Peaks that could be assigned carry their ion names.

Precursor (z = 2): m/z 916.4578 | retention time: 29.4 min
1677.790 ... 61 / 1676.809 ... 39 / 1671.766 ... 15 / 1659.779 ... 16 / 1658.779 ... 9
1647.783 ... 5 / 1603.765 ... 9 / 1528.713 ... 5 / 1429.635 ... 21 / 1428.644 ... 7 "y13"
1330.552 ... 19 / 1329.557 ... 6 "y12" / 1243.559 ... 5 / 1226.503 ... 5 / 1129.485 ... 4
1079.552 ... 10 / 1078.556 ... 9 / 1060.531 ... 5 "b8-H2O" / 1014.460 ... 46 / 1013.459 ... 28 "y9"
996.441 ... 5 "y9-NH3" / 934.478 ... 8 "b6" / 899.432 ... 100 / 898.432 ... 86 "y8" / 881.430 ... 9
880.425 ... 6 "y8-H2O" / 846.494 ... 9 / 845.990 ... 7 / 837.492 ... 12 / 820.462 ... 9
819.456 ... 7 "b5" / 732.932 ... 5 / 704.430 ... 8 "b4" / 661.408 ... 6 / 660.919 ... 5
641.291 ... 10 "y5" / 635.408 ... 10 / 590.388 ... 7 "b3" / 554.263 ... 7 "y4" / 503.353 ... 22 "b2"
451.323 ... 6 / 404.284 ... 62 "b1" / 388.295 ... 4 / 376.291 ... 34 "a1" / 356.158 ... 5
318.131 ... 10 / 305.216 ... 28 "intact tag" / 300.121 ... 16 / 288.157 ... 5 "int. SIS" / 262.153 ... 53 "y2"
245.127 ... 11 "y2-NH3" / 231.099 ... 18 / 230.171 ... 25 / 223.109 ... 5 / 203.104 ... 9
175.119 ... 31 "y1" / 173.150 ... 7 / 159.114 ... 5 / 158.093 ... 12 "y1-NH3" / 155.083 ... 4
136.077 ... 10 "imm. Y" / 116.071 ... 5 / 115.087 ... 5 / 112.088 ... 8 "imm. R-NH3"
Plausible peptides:
- [+304.2071]-VVSNDDGSISYESR [very strong]
PTMs: a TMTpro tag on the N-terminus
Molecular formula: C70[13C]7H123N19[15N]2O30
Bonds covered: 10 of 13
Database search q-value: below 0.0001
Protein match: Protein strawberry notch homolog 1 (Sbno1, Q689Z5)
Protein's organism: Mus musculus
Measured neutral mass: 1830.901 Da

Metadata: Sample species: Mus musculus. Recorded for this sample: material: medial prefrontal cortex. Digestion protease: trypsin. Mass spectrometer: Orbitrap Fusion Lumos.